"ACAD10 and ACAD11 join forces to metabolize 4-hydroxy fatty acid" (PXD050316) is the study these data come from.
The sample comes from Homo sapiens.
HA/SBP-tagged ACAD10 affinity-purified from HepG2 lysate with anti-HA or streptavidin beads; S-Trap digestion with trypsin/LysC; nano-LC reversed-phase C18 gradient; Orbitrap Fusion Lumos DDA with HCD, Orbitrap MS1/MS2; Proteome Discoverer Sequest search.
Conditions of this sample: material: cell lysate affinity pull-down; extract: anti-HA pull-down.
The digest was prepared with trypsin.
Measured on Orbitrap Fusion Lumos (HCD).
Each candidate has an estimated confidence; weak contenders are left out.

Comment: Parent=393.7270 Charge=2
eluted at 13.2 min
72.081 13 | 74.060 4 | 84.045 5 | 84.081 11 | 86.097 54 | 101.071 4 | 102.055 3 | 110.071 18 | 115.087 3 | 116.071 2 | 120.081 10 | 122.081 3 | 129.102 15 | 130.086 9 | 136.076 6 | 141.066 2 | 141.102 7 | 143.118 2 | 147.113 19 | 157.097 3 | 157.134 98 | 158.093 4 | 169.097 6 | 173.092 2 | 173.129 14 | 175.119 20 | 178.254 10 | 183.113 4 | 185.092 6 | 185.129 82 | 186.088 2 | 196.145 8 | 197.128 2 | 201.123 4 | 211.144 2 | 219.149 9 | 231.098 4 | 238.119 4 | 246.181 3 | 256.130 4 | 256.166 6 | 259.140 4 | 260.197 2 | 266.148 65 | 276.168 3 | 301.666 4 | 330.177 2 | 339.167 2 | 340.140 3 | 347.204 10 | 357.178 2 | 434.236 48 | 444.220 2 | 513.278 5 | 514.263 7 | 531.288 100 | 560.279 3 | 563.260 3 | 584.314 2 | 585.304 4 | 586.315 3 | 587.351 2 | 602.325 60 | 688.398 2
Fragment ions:
175.119 y1
276.168 y2
347.204 y3
434.236 y4
531.288 y5
266.148 y5++
602.325 y6
301.666 y6++
185.129 b2
256.166 b3
158.093 y1-NH3
259.140 y2-NH3
330.177 y3-NH3
513.278 y5-H2O
514.263 y5-NH3
584.314 y6-H2O
585.304 y6-NH3
157.134 a2
141.102 int(AP-CO)
157.097 int(PS-CO)
169.097 int(AP)
173.092 int(AT)
185.092 int(PS)
238.119 int(APS-H2O)
256.130 int(APS)
357.178 int(PSAT)
74.060 imm T
86.097 imm L/I
Candidate: ALAPSATR
Match probability: 0.99
PTMs: none | Molecular formula: C33H59N11O11 | Theoretical neutral mass: 785.4396 Da | Precursor error: -0.1 ppm | Explained intensity: 75% | Cleavages seen: 6 of 7 | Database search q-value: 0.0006 | Protein match: Centromere protein V (CENPV, Q7Z7K6) | Cleavage: one end was not made by the enzyme | Residues the ladder does not order: A1-L2